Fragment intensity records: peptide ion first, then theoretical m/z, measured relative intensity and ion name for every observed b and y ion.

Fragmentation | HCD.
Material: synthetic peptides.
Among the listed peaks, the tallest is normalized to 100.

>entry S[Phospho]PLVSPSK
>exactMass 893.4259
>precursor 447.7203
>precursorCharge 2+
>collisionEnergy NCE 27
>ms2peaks
- 147.1128 11 y1
- 234.1448 3 y2
- 265.0584 2 b2
- 331.1976 27 y3
- 364.2211 59 y7++
- 378.1425 14 b3
- 418.2296 47 y4
- 477.2109 2 b4
- 517.2980 100 y5
- 630.3821 39 y6
- 727.4349 12 y7
END

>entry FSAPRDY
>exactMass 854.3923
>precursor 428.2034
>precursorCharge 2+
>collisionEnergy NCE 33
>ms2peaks
- 182.0812 5 y1
- 235.1077 11 b2
- 275.6346 7 y4++
- 453.2092 5 y3
- 550.2620 66 y4
- 621.2991 64 y5
- 708.3311 100 y6
END

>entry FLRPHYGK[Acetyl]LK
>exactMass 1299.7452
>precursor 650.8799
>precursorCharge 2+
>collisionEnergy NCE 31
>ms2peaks
- 147.1128 35 y1
- 260.1969 21 y2
- 407.7216 4 b6++
- 417.2609 36 b3
- 430.3024 8 y3
- 487.3239 17 y4
- 520.8036 6 y8++
- 521.2851 100 b8++
- 577.8271 21 b9++
- 814.4359 8 b6
- 871.4573 16 b7
- 884.4988 28 y7
- 1041.5629 40 b8
- 1154.6470 16 b9
END

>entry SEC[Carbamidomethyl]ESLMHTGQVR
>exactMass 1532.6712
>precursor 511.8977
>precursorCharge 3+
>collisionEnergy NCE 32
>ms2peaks
- 175.1190 14 y1
- 217.0819 32 b2
- 349.1906 17 y6++
- 377.1125 20 b3
- 414.7109 22 y7++
- 459.2674 19 y4
- 471.2529 14 y8++
- 514.7689 37 y9++
- 560.3151 53 y5
- 579.2902 29 y10++
- 659.3055 100 y11++
- 697.3740 64 y6
- 828.4145 31 y7
- 1028.5305 23 y9
END

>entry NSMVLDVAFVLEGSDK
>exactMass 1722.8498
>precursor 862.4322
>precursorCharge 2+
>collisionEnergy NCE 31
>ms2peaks
- 147.1128 4 y1
- 202.0822 29 b2
- 262.1397 2 y2
- 333.1227 100 b3
- 349.1718 6 y3
- 406.1932 30 y4
- 432.1911 37 b4
- 535.2358 26 y5
- 545.2752 2 b5
- 648.3199 42 y6
- 660.3021 7 b6
- 747.3883 22 y7
- 830.4077 2 b8
- 894.4567 39 y8
- 965.4938 67 y9
- 1064.5623 33 y10
- 1179.5892 54 y11
- 1292.6732 83 y12
- 1391.7417 20 y13
- 1522.7821 3 y14
END

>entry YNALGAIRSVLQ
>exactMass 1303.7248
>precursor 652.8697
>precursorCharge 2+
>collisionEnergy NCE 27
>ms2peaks
- 147.0764 10 y1
- 260.1605 13 y2
- 278.1135 73 b2
- 349.1506 98 b3
- 462.2347 13 b4
- 473.7589 4 b9++
- 519.2562 3 b5
- 523.2931 11 b10++
- 579.8351 7 b11++
- 590.2933 3 b6
- 602.3621 13 y5
- 703.3774 1 b7
- 715.4461 15 y6
- 786.4832 13 y7
- 843.5047 100 y8
- 859.4785 4 b8
- 946.5105 4 b9
- 956.5887 34 y9
- 1027.6259 38 y10
- 1045.5789 25 b10
- 1141.6688 6 y11
- 1158.6630 20 b11
END

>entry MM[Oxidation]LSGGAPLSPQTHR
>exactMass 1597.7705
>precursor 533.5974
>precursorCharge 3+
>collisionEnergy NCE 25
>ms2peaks
- 175.1190 5 y1
- 279.0832 42 b2
- 312.1779 3 y2
- 319.6721 39 y5++
- 363.1881 20 y6++
- 392.1672 15 b3
- 413.2256 5 y3
- 419.7301 1 y7++
- 468.2565 55 y8++
- 479.1992 3 b4
- 503.7751 5 y9++
- 532.2858 4 y10++
- 541.2841 4 y4
- 560.7965 24 y11++
- 593.2422 4 b6
- 604.3126 63 y12++
- 638.3369 60 y5
- 660.8546 100 y13++
- 664.2793 40 b7
- 725.3689 38 y6
- 734.3723 19 y14++
- 761.3320 2 b8
- 838.4530 14 y7
- 874.4161 6 b9
- 935.5057 23 y8
- 961.4482 4 b10
- 1063.5643 2 y10
END

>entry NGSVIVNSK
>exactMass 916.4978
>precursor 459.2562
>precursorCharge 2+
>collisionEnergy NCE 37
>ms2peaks
- 147.1128 30 y1
- 234.1448 49 y2
- 348.1878 87 y3
- 447.2562 76 y4
- 560.3402 100 y5
- 659.4086 18 y6
- 746.4407 10 y7
- 803.4622 7 y8
END

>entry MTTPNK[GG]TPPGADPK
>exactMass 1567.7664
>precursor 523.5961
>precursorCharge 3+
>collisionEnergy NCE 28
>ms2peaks
- 147.1128 6 y1
- 233.0954 16 b2
- 244.1656 100 y2
- 334.1431 3 b3
- 341.1819 16 y7++
- 359.1925 2 y3
- 394.1920 3 b6++
- 430.2296 1 y4
- 444.7158 5 b7++
- 487.2511 5 y5
- 493.2422 4 b8++
- 512.7747 1 y9++
- 545.2388 3 b5
- 569.7962 1 y10++
- 584.3038 44 y6
- 618.3226 27 y11++
- 668.8464 15 y12++
- 681.3566 85 y7
- 711.8377 2 b13++
- 719.3702 5 y13++
- 782.4043 7 y8
- 787.3767 3 b6
- 888.4244 17 b7
- 1235.6378 1 y11
END

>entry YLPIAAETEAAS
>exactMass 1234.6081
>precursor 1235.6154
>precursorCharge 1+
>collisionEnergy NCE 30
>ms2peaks
- 277.1547 100 b2
- 374.2074 92 b3
- 487.2915 40 b4
- 558.3286 84 b5
- 629.3657 99 b6
- 758.4083 62 b7
- 859.4560 27 b8
- 959.4680 36 y10
- 988.4986 27 b9
- 1059.5356 30 b10
END